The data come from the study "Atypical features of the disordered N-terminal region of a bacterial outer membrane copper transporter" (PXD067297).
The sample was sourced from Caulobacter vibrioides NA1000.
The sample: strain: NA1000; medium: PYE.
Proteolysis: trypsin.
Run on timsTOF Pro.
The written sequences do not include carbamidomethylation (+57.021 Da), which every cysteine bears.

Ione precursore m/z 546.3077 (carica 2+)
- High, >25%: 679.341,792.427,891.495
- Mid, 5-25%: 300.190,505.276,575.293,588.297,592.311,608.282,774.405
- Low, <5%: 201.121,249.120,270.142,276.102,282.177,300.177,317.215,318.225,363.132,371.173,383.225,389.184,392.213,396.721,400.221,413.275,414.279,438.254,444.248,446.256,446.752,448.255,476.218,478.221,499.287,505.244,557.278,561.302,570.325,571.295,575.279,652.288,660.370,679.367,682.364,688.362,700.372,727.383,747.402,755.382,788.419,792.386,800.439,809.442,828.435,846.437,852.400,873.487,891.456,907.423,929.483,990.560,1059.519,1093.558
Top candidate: TVVLSSGMIGK
How sure: near certain, 99%
PTMs: none; Formula: C47H86N12O15S; Calculated mass: 1090.6056 Da; Error: -4.4 ppm; Matched intensity: 75%; Bond coverage: 8 of 10; From protein: Sec translocon accessory complex subunit YajC (CCNA_02071, A0A0H3CB17); Species: Caulobacter vibrioides; Specificity: one end was not made by the enzyme; Order not shown by the fragments: I9-K11
What each peak is:
y3 317.215
y4 448.255
y5 505.276
y6 592.311
y7 679.341
y8 792.427
y8 2+ 396.721
y9 891.495
y9 2+ 446.256
y10 990.560
b2 201.121
b3 300.190
b4 413.275
y6-NH3 575.279
y8-H2O 774.405
y9-H2O 873.487
b3-H2O 282.177
int. SGM 276.102
int. SSGM 363.132
int. SGMI 389.184